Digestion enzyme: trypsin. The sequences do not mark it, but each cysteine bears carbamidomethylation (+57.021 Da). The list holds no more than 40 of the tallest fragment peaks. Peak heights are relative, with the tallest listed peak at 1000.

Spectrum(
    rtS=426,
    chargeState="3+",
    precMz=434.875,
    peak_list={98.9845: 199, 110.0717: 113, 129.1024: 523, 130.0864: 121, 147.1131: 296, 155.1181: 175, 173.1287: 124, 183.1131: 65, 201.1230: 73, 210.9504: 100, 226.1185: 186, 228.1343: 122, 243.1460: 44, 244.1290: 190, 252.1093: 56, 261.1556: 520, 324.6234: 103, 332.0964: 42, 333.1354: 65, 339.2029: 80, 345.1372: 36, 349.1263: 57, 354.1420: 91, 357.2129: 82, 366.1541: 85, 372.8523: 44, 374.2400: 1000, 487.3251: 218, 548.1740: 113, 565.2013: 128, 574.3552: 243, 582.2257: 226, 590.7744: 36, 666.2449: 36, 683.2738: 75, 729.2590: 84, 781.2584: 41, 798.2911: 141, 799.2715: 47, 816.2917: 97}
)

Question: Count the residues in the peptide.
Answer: 11 amino acid residues.

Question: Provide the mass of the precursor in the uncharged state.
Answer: Using (m/z − 1.00728) × 3, the mass is 1301.603 Da.

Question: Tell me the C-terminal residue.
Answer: K, that is, lysine.

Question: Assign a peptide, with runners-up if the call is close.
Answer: NNHTDM[+15.9949]SILNK (99%)

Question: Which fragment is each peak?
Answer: [(147.1131, "y1"), (261.1556, "y2"), (374.2400, "y3"), (487.3251, "y4"), (574.3552, "y5"), (366.1541, "b3"), (582.2257, "b5"), (729.2590, "b6"), (816.2917, "b7"), (129.1024, "y1-18"), (130.0864, "y1-17"), (243.1460, "y2-18"), (244.1290, "y2-17"), (357.2129, "y3-17"), (349.1263, "b3-17"), (565.2013, "b5-17"), (798.2911, "b7-18"), (799.2715, "b7-17"), (173.1287, "int SI-28"), (183.1131, "int SI-18"), (201.1230, "int SI"), (228.1343, "int LN"), (252.1093, "int NH"), (354.1420, "int HTD"), (110.0717, "immonium H")]

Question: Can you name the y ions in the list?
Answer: y1, y2, y3, y4 and y5.

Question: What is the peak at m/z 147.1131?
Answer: mz=147.1131; ion=y1; description=the last residue (K), charge 1+